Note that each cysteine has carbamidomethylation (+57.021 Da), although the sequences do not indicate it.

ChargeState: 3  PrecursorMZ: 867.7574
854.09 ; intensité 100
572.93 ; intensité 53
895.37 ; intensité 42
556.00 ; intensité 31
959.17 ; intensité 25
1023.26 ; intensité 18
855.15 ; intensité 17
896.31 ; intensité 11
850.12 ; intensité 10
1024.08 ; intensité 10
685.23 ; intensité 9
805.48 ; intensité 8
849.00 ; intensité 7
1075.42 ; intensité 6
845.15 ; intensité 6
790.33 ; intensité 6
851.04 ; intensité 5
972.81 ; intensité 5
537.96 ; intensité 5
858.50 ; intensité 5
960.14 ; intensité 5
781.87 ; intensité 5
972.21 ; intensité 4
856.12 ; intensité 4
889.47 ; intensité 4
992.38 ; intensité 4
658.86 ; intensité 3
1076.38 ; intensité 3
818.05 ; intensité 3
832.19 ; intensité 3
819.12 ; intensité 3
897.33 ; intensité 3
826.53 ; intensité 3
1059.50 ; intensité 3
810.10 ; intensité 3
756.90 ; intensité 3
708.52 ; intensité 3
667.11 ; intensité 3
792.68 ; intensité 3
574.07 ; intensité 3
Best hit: EEPEAEPLPPPVQLGEVDEEELR [confident, 99%]
Modified residues: none
Monoisotopic mass: 2600.2494 Da
Precursor mass error: +0.4 ppm
What each peak is: 556.00: b5+ | 658.86: y11++ | 685.23: b6+ | 756.90: y13++ | 790.33: y6+ | 805.48: y14++ | 854.09: y15++ | 889.47: y7+ | 895.37: b8+ | 896.31: b8+ isotope | 959.17: y17++ | 992.38: b9+ | 1023.26: y18++ | 1075.42: y9+ | 1076.38: y9+ isotope

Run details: The protein sample was treated with trypsin for digestion. Fragmented by CID. Expect fragment mass errors of up to 0.5 m/z.